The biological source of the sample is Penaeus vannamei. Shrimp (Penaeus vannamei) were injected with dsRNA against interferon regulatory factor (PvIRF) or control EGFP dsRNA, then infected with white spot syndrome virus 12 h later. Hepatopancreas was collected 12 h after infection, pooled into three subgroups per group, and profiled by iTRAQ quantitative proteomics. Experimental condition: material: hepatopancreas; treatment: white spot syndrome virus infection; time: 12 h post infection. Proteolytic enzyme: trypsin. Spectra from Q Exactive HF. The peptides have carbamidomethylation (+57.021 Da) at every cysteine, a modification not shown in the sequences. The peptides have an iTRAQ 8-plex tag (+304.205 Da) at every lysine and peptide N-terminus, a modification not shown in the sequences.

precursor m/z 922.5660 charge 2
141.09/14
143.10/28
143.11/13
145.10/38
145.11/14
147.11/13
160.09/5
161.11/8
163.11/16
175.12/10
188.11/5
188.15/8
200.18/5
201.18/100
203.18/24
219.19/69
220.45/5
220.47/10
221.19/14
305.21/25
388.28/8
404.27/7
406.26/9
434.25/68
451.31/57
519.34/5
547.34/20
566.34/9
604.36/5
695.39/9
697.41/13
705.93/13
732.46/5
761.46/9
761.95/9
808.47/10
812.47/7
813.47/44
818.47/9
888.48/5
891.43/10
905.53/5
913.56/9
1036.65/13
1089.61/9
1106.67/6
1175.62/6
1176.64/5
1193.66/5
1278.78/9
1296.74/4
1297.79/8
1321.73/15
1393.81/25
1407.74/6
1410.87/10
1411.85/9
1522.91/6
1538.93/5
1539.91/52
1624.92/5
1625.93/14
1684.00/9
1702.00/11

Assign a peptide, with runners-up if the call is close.
  EIGKLEDK (0.99)

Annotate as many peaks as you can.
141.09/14 n/a
143.10/28 n/a
143.11/13 n/a
145.10/38 n/a
145.11/14 n/a
147.11/13 n/a
160.09/5 n/a
161.11/8 n/a
163.11/16 n/a
175.12/10 n/a
188.11/5 n/a
188.15/8 n/a
200.18/5 n/a
201.18/100 n/a
203.18/24 n/a
219.19/69 n/a
220.45/5 n/a
220.47/10 n/a
221.19/14 n/a
305.21/25 intact tag
388.28/8 n/a
404.27/7 n/a
406.26/9 a1
434.25/68 b1
451.31/57 y1
519.34/5 a2
547.34/20 b2
566.34/9 y2
604.36/5 b3
695.39/9 y3
697.41/13 b7++
705.93/13 y7++
732.46/5 n/a
761.46/9 n/a
761.95/9 n/a
808.47/10 y4
812.47/7 n/a
813.47/44 n/a
818.47/9 n/a
888.48/5 n/a
891.43/10 n/a
905.53/5 n/a
913.56/9 parent-H2O++
1036.65/13 b4
1089.61/9 n/a
1106.67/6 n/a
1175.62/6 n/a
1176.64/5 n/a
1193.66/5 n/a
1278.78/9 b6
1296.74/4 n/a
1297.79/8 y6
1321.73/15 n/a
1393.81/25 b7
1407.74/6 n/a
1410.87/10 y7
1411.85/9 n/a
1522.91/6 n/a
1538.93/5 n/a
1539.91/52 n/a
1624.92/5 n/a
1625.93/14 n/a
1684.00/9 n/a
1702.00/11 n/a

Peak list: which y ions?
y1, y2, y3, y4, y6 and y7.

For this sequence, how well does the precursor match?
Theory gives m/z 922.5664; the error is then -0.5 ppm.

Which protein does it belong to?
Putative collagen alpha-1(V) chain isoform X2 (C7M84_023331, A0A3R7MIH1), residues 194 to 201.

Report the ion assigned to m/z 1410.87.
Ion y7 is the peak at m/z 1410.87: the last 7 residues (IGKLEDK), charge 1+.